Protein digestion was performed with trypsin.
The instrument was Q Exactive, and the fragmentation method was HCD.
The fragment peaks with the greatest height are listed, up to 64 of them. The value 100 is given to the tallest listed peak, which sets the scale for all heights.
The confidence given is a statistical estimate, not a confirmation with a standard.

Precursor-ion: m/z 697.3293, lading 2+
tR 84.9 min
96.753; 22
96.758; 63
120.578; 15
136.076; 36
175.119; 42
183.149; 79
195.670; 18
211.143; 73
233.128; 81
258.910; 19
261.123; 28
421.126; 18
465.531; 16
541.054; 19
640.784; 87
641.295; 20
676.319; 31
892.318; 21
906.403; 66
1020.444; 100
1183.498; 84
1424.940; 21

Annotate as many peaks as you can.
  175.119 y1 +R
  676.319 y5
  906.403 y7 +TE
  1020.444 y8 +N
  1183.498 y9 +Y
  640.784 y10++ +P
  211.143 b2 +LP
  183.149 a2
  233.128 internal PY-CO
  261.123 internal PY
  136.076 imm Y

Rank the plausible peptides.
LPYNTEC[Carbamidomethyl]QNVR
Assignment confidence: 99%